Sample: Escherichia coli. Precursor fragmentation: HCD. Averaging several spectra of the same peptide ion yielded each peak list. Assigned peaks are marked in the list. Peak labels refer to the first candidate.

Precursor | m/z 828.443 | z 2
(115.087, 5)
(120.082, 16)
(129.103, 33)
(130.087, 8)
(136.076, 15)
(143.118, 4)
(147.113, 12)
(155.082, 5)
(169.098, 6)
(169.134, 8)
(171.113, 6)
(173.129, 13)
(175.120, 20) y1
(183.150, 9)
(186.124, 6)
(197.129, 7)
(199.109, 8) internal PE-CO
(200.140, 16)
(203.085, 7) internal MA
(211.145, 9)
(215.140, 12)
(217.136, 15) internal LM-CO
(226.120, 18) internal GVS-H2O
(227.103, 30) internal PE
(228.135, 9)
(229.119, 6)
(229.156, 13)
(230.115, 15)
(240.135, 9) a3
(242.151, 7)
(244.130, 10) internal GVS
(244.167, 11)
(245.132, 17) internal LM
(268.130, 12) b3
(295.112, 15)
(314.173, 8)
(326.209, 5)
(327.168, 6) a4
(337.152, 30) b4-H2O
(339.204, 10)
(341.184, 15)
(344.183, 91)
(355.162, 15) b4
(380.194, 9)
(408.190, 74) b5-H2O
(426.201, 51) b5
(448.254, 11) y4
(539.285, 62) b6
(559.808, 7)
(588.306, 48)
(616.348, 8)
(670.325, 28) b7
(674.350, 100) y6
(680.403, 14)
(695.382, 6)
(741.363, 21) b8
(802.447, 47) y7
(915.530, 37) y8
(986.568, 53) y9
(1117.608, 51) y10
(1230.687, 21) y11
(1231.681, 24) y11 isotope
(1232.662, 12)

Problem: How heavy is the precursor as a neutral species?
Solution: Multiplying (m/z − 1.00728) by 2 gives a neutral mass of 1654.871 Da.

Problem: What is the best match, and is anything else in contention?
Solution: Q[Gln->pyro-Glu]GVSALMALKPETATR [confident]

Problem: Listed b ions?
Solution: b3, b4, b5, b6, b7 and b8.

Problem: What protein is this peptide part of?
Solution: Zinc/cadmium/lead-transporting P-type ATPase (zntA, P37617), residues 226 to 241.

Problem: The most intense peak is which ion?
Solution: At m/z 674.350: y6, corresponding to the last 6 residues (PETATR), charge 1+.